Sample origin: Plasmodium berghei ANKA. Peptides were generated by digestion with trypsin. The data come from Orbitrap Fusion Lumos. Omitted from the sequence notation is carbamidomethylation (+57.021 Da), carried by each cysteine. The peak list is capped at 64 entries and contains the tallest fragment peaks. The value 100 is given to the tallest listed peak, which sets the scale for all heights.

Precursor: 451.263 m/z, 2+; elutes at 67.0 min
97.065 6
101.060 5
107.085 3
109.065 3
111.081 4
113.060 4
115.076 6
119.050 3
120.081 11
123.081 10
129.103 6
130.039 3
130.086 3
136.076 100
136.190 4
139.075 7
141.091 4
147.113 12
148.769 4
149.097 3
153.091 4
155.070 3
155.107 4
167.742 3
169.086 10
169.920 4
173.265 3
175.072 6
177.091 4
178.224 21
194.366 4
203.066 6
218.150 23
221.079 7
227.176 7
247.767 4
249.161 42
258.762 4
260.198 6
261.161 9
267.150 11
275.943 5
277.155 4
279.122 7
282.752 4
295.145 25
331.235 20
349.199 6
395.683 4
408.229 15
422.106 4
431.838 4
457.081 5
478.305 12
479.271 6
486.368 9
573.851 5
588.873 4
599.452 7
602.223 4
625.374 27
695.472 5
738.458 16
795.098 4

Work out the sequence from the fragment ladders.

Charge 2+ and m/z 451.263 put the neutral mass of the precursor at 900.511 Da.

y series, C-terminal residue first, counted from water plus a proton (19.018):
y1 147.113: +128.095 = K
y2 218.150: +71.037 = A
y3 331.235: +113.085 = L/I
y4 478.305: +147.070 = F
y5 625.374: +147.069 = F
y6 738.458: +113.084 = L/I
Remainder from the last y ion to MH+: 163.06 = Y

The peptide comes out as YLFFIAK, calculated mass 900.511 Da. The mass differences alone cannot distinguish L from I.

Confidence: 99%
Fragment annotation: 120.081 immonium F, 129.103 y1-H2O, 130.086 y1-NH3, 136.076 immonium Y, 147.113 y1, 218.150 y2, 249.161 a2, 261.161 internal LF, 267.150 internal FF-CO, 277.155 b2, 295.145 internal FF, 331.235 y3, 408.229 internal LFF, 478.305 y4, 479.271 internal FFIA, 625.374 y5, 738.458 y6